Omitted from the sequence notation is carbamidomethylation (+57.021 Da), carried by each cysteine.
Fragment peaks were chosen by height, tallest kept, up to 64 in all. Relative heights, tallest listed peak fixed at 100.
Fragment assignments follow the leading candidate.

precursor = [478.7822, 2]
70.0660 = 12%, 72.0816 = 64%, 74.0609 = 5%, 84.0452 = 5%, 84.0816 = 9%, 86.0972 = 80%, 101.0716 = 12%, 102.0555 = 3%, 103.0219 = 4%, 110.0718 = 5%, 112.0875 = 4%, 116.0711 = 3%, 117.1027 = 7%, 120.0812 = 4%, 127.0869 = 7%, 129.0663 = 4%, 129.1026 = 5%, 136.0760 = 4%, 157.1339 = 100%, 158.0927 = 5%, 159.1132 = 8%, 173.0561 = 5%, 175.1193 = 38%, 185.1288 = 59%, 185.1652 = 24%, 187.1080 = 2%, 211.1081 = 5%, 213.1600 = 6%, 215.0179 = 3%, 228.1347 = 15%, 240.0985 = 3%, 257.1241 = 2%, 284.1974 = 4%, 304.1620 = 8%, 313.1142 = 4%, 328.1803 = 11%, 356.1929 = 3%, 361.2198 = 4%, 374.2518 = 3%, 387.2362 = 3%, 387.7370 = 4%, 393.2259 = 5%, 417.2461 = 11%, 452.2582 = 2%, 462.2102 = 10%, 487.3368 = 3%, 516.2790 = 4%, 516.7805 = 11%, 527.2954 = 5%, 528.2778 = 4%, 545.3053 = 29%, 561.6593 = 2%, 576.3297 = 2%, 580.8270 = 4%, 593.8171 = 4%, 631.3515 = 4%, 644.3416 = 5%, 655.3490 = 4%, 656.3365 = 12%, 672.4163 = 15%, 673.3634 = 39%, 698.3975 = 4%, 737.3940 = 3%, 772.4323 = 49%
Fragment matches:
  175.12 y1
  304.16 y2
  417.25 y3
  545.31 y4
  673.36 y5
  772.43 y6
  185.13 b2
  284.20 b3
  158.09 y1-17
  527.30 y4-18
  528.28 y4-17
  655.35 y5-18
  656.34 y5-17
  328.18 y5-18^2
  157.13 a2
  185.17 int(IV-28)
  213.16 int(IV)
  228.13 int(VQ)
  257.12 int(QQ)
  356.19 int(VQQ)
  72.08 immonium V
  84.05 immonium E-18
  86.10 immonium L/I
  101.07 immonium Q
  102.06 immonium E
  112.09 immonium R-17
Best match: AIVQQLER
Certainty: 0.99
Elemental formula: C41H73N13O13; Calculated mass: 955.5451 Da; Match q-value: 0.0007; Organism: Candidatus Nitrospira; Measured neutral mass: 955.550 Da

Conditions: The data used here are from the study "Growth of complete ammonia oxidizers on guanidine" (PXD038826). The origin of the sample is Candidatus Nitrospira inopinata. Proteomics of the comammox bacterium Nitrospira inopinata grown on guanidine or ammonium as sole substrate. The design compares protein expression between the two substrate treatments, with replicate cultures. The digestion used trypsin. Fragment spectra were generated by HCD and measured on Q Exactive HF.